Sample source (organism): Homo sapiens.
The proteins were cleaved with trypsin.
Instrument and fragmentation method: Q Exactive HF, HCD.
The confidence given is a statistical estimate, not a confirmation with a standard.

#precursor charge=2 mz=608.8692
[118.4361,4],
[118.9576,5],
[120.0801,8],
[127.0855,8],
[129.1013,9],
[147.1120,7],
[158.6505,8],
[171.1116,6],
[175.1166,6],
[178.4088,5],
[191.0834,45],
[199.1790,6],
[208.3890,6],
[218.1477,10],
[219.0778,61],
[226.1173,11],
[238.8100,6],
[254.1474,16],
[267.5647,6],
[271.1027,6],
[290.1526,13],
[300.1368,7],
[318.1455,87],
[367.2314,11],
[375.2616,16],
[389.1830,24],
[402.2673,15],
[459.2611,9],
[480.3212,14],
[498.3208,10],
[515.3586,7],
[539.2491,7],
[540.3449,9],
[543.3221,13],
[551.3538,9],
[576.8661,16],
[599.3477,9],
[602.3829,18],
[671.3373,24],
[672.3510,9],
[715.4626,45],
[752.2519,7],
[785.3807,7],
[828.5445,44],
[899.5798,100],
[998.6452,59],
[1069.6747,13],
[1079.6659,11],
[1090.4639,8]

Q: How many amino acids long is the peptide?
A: A total of 12 residues.

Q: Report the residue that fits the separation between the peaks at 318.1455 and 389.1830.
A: The difference is 71.0375, which corresponds to alanine (A), residue mass 71.0371.

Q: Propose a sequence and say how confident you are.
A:
- M(+15.99)AVAIISILAAK 99%

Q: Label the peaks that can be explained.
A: 147.1120 -> y1 | 218.1477 -> y2 | 402.2673 -> y4 | 515.3586 -> y5 | 602.3829 -> y6 | 715.4626 -> y7 | 828.5445 -> y8 | 899.5798 -> y9 | 998.6452 -> y10 | 1069.6747 -> y11 | 219.0778 -> b2 | 318.1455 -> b3 | 389.1830 -> b4 | 129.1013 -> y1-H2O | 498.3208 -> y5-NH3 | 254.1474 -> b3-CH4SO | 300.1368 -> b3-H2O | 551.3538 -> b6-CH4SO | 191.0834 -> a2 | 290.1526 -> a3 | 576.8661 -> parent-CH4SO(2+) | 171.1116 -> internal AV

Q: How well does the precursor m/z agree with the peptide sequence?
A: Computed m/z 608.8703, giving -1.8 ppm error.

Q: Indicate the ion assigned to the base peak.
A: The peak at m/z 899.5798 is assigned to y9, which represents the last 9 residues (AIISILAAK), charge 1+.

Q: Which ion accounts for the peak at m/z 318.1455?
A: The annotation at m/z 318.1455 is b3, which stands for the first 3 residues (MAV), charge 1+.

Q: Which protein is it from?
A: Protein zyg-11 homolog B (ZYG11B, Q9C0D3), residues 467 to 478.